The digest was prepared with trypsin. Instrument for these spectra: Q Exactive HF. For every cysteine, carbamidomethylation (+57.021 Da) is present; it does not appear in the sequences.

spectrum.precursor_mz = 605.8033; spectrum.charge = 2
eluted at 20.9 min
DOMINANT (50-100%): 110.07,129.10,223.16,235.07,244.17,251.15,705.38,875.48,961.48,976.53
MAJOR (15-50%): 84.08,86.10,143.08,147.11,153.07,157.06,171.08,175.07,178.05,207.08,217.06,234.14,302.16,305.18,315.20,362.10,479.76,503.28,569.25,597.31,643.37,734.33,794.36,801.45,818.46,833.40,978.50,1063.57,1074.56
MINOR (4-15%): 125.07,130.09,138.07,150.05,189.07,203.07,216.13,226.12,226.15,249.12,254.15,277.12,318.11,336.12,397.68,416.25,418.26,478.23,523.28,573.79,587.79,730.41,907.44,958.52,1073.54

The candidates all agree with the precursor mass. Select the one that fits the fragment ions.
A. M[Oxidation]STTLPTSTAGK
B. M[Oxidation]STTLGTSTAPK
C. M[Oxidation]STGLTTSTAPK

Candidate C. In terms of matched b and y ions, the counts are 6 for A, 10 for B and 12 for C.

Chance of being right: 99%
Assigned peaks:
875.48,y9+
235.07,b2+
705.38,y7+
244.17,y2+
129.10,y1-H2O+
976.53,y10+
207.08,a2+
86.10,immonium L/I
147.11,y1+
818.46,y8+
217.06,b2-H2O+
171.08,b2-CH4SO+
84.08,immonium K-NH3
1063.57,y11+
479.76,y10-H2O++
503.28,y5+
315.20,y3+
336.12,b3+
226.15,y2-H2O+
318.11,b3-H2O+
523.28,y11-H2O++
958.52,y10-H2O+
416.25,y4+
130.09,y1-NH3+